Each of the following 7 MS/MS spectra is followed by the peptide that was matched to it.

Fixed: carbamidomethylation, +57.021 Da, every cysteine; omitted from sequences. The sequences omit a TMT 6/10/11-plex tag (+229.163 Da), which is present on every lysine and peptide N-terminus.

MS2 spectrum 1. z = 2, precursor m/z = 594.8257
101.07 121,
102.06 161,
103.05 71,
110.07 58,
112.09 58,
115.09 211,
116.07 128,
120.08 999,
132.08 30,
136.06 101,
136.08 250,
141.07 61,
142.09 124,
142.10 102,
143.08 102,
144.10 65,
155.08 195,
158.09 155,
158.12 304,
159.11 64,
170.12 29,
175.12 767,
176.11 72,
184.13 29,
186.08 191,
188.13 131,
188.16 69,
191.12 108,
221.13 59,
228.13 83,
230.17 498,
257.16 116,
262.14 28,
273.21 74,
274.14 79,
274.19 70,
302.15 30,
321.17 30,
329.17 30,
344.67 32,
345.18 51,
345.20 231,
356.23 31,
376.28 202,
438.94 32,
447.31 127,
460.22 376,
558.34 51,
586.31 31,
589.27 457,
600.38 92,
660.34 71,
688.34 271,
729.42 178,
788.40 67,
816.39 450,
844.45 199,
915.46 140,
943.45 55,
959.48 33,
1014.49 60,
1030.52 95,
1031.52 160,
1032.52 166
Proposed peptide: DDEVQVVR
ID confidence: 0.99
Precursor error: +1.6 ppm
Fragment ions: 175.12 = y1 +R, 274.19 = y2 +V, 600.38 = y5 +VQV, 729.42 = y6 +E, 844.45 = y7 +D, 345.20 = b1 +D, 460.22 = b2 +D, 589.27 = b3 +E, 688.34 = b4 +V, 816.39 = b5 +Q, 915.46 = b6 +V, 158.09 = y1-17, 257.16 = y2-17, 356.23 = y3-17, 660.34 = a4, 788.40 = a5, 586.31 = p-17^2, 101.07 = imm Q, 102.06 = imm E, 112.09 = imm R-17, 230.17 = tag ion

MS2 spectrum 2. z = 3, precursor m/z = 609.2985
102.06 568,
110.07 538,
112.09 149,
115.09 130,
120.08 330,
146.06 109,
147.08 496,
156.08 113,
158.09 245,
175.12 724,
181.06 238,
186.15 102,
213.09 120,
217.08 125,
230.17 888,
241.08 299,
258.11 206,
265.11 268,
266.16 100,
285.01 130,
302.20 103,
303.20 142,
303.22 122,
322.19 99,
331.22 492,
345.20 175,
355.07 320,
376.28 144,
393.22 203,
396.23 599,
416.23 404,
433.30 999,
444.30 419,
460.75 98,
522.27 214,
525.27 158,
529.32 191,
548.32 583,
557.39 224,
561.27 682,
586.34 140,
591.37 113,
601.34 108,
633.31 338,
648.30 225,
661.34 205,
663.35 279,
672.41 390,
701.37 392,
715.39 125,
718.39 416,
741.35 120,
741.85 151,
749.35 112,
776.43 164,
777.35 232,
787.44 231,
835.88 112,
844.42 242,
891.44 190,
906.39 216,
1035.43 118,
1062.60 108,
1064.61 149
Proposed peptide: DTDSEEEIREAFR
ID confidence: 0.99
Precursor error: +2.4 ppm
Fragment ions: 175.12 = y1 +R, 322.19 = y2 +F, 393.22 = y3 +A, 522.27 = y4 +E, 396.23 = y6^2 +IR, 460.75 = y7^2 +E, 525.27 = y8^2 +E, 633.31 = y10^2 +SE, 741.35 = y12^2 +TD, 345.20 = b1 +D, 561.27 = b3 +TD, 648.30 = b4 +S, 777.35 = b5 +E, 906.39 = b6 +E, 1035.43 = b7 +E, 158.09 = y1-17, 661.34 = y5-17, 749.35 = a5, 102.06 = imm E, 112.09 = imm R-17, 120.08 = imm F, 230.17 = tag ion, 741.85 = y12^2 M+1

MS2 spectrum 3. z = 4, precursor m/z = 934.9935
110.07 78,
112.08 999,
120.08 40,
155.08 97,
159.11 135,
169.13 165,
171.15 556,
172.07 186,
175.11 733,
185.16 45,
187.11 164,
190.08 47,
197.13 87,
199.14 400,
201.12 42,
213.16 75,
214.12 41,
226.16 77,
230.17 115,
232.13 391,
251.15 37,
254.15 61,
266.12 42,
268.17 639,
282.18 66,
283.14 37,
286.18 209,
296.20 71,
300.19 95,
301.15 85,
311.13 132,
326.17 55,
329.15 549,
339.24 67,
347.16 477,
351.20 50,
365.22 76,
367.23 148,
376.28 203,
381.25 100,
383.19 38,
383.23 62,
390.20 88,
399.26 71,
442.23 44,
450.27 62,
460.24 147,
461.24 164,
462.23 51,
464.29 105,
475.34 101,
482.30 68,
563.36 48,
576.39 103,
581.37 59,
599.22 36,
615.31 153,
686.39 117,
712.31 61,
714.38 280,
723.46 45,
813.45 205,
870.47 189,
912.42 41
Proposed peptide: CAPGVVGPVEADIDFDIIKNDNDTFTVK
ID confidence: 0.90
Precursor error: -5.1 ppm
Fragment ions: 376.28 = y1 +K, 475.34 = y2 +V, 576.39 = y3 +T, 723.46 = y4 +F, 390.20 = b1 +C, 461.24 = b2 +A, 615.31 = b4 +PG, 714.38 = b5 +V, 813.45 = b6 +V, 870.47 = b7 +G, 686.39 = a5, 120.08 = imm F, 230.17 = tag ion

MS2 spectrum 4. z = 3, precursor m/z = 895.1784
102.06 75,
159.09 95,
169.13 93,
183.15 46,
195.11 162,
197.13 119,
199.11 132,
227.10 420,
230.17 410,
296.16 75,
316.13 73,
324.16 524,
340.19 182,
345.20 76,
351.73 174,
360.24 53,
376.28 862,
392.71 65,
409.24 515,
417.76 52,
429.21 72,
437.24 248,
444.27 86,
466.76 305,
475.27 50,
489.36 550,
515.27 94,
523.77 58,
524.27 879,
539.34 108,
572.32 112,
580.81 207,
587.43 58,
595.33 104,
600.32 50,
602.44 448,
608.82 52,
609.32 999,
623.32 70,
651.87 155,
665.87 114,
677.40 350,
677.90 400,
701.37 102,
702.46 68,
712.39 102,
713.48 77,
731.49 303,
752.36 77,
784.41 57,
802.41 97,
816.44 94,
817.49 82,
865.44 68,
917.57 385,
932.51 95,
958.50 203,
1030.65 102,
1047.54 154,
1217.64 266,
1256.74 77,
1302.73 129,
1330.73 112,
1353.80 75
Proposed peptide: KDDDDLGIPPEIWELLK
ID confidence: 0.99
Precursor error: +1.7 ppm
Fragment ions: 376.28 = y1 +K, 489.36 = y2 +L, 602.44 = y3 +L, 731.49 = y4 +E, 917.57 = y5 +W, 1030.65 = y6 +I, 1256.74 = y8 +PE, 1353.80 = y9 +P, 677.40 = y9^2, 587.43 = b1 +K, 702.46 = b2 +D, 351.73 = b2^2, 817.49 = b3 +D, 409.24 = b3^2, 932.51 = b4 +D, 466.76 = b4^2, 1047.54 = b5 +D, 524.27 = b5^2, 580.81 = b6^2 +L, 1217.64 = b7 +G, 609.32 = b7^2, 1330.73 = b8 +I, 665.87 = b8^2, 713.48 = y4-18, 515.27 = b5-18^2, 600.32 = b7-18^2, 1302.73 = a8, 195.11 = internal PP, 199.11 = internal PE-28, 227.10 = internal PE, 316.13 = internal WE, 324.16 = internal PPE, 340.19 = internal PEI, 429.21 = internal EIW, 437.24 = internal IPPE, 623.32 = internal PPEIW, 752.36 = internal PPEIWE, 102.06 = imm E, 159.09 = imm W, 230.17 = tag ion, 677.90 = y9^2 M+1

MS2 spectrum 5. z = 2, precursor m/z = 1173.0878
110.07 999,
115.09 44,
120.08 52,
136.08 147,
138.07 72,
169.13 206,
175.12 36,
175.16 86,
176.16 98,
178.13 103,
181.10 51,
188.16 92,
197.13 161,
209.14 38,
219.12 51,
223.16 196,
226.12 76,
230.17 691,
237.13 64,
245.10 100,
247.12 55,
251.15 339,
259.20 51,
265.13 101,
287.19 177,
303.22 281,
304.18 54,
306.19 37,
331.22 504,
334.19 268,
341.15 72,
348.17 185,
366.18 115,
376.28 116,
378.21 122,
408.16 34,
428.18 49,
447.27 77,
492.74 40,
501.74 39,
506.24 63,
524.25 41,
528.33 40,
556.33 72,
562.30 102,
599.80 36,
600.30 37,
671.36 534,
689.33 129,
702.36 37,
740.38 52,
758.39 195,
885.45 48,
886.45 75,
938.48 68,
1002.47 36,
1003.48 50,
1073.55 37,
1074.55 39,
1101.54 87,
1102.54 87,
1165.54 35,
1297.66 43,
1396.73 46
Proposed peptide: TPQDSPM[Oxidation]YPVVPVHLDGTF
ID confidence: 0.90
Precursor error: -0.1 ppm
Fragment ions: 689.33 = y6, 885.45 = y8 +PV, 331.22 = b1 +T, 556.33 = b3 +PQ, 671.36 = b4 +D, 758.39 = b5 +S, 1002.47 = b7 +PM[Oxidation], 1165.54 = b8 +Y, 740.38 = b5-18, 938.48 = b7-64, 1101.54 = b8-64, 1297.66 = b10-64, 1396.73 = b11-64, 303.22 = a1, 528.33 = a3, 334.19 = internal PVH, 341.15 = internal PQD, 366.18 = internal HLD, 408.16 = internal PM[Oxidation]Y, 428.18 = internal PQDS, 447.27 = internal PVHL, 562.30 = internal PVHLD, 110.07 = imm H, 120.08 = imm F, 136.08 = imm Y, 230.17 = tag ion, 1102.54 = b8-64 M+1

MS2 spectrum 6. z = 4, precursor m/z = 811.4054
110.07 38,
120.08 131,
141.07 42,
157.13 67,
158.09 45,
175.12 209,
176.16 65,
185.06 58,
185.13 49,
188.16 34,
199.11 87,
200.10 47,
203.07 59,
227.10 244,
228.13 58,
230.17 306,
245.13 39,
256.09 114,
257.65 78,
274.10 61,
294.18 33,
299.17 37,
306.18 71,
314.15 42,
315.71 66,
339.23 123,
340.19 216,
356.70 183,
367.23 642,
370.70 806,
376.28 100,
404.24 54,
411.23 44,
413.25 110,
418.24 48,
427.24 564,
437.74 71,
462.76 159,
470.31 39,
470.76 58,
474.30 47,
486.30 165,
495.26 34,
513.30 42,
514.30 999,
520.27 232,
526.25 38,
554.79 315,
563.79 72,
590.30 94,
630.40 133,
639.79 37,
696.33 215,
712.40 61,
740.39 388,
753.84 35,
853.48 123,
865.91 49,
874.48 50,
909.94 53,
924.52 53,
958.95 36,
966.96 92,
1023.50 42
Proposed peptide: HFPELADSAINAQLDLCEDEDVSIRR
ID confidence: 0.99
Precursor error: +1.5 ppm
Fragment ions: 175.12 = y1 +R, 630.40 = y5, 315.71 = y5^2, 874.48 = y7 +ED, 437.74 = y7^2, 495.26 = y8^2 +D, 639.79 = y10^2 +CE, 696.33 = y11^2 +L, 753.84 = y12^2 +D, 909.94 = y15^2 +AQL, 966.96 = y16^2 +N, 1023.50 = y17^2 +I, 367.23 = b1 +H, 514.30 = b2 +F, 257.65 = b2^2, 306.18 = b3^2 +P, 740.39 = b4 +E, 370.70 = b4^2, 853.48 = b5 +L, 427.24 = b5^2, 924.52 = b6 +A, 462.76 = b6^2, 520.27 = b7^2 +D, 563.79 = b8^2 +S, 158.09 = y1-17, 865.91 = y14-17^2, 418.24 = b5-18^2, 554.79 = b8-18^2, 590.30 = b9-18^2, 339.23 = a1, 486.30 = a2, 712.40 = a4, 157.13 = internal LA-28, 185.06 = internal DS-18, 185.13 = internal LA, 199.11 = internal PE-28, 200.10 = internal AQ, 203.07 = internal DS, 227.10 = internal PE, 228.13 = internal IN, 245.13 = internal FP, 256.09 = internal ADS-18, 274.10 = internal ADS, 299.17 = internal AIN, 314.15 = internal NAQ, 340.19 = internal PEL, 411.23 = internal PELA, 526.25 = internal PELAD, 110.07 = imm H, 120.08 = imm F, 230.17 = tag ion

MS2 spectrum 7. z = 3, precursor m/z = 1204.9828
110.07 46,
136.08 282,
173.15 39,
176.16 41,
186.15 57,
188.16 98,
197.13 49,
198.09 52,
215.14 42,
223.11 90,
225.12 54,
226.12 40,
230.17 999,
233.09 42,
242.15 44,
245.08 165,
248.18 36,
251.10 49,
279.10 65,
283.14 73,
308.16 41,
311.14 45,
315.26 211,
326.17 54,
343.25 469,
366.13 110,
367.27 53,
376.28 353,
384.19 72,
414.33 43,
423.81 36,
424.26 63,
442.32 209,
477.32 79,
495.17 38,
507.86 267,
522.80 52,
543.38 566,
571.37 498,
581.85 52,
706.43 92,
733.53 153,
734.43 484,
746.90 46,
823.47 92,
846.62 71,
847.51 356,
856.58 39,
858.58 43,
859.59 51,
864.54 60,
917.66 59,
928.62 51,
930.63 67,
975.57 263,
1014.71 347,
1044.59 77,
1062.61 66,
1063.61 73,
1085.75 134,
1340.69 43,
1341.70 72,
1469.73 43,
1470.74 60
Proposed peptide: IVEFLQSFDEITAM[Oxidation]TGDGVNDAPALKK
ID confidence: 0.90
Precursor error: -2.8 ppm
Fragment ions: 376.28 = y1 +K, 733.53 = y2 +K, 367.27 = y2^2, 846.62 = y3 +L, 423.81 = y3^2, 917.66 = y4 +A, 1014.71 = y5 +P, 507.86 = y5^2, 1085.75 = y6 +A, 543.38 = y6^2, 343.25 = b1 +I, 442.32 = b2 +V, 571.37 = b3 +E, 315.26 = a1, 414.33 = a2, 197.13 = internal IT-18, 215.14 = internal IT, 242.15 = internal LQ, 245.08 = internal DE, 230.17 = tag ion

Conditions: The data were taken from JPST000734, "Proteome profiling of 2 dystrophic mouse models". Sample from Mus musculus. Proteolytic enzyme: trypsin. The measurements used Q Exactive as the mass spectrometer and HCD for fragmentation.